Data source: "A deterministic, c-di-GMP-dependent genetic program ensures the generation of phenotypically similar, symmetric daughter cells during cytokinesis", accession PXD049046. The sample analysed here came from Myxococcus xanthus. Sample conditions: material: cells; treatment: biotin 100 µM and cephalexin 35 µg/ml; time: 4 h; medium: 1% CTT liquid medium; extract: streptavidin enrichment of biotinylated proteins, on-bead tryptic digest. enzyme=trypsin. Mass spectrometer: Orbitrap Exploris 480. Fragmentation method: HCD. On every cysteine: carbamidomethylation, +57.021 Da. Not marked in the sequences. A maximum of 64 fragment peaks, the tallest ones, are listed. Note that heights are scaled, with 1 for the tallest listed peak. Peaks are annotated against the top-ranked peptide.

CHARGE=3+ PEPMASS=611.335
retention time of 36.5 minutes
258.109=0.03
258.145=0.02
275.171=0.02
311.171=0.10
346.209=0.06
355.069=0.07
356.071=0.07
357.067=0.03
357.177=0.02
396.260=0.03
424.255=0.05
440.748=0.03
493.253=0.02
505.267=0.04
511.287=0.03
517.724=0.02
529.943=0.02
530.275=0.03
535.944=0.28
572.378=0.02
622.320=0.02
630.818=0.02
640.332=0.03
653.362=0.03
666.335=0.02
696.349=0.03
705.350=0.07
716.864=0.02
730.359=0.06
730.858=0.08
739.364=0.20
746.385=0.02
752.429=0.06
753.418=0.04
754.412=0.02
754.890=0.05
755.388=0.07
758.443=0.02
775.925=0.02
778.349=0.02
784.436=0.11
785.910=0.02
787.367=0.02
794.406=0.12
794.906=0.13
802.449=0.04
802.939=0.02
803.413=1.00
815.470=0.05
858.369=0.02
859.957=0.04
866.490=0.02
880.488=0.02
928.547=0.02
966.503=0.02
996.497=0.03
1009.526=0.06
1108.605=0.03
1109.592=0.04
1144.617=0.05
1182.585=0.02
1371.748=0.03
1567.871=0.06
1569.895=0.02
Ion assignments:
275.171: y2
346.209: y3
572.378: y5
739.364: y6
966.503: y9
1182.585: y11
705.350: y13^2
754.890: y14^2
803.413: y15^2
535.944: y15^3
859.957: y16^2
866.490: b8
258.145: y2-NH3
696.349: y13-H2O^2
746.385: y14-NH3^2
794.406: y15-H2O^2
794.906: y15-NH3^2
311.171: PVN internal
357.177: ELGG internal
424.255: IPVN internal
511.287: PVNLS internal
640.332: PVNLSE internal
755.388: y14^2 M+1
Peptide call: IIPVNLSELGGELIAQK plus a potassium ion in place of a proton (+37.956 Da), site not determined (prob. 0.90)
Source protein: TIGR00266 family protein (MXAN_0412, Q1DF90)
Species: Myxococcus xanthus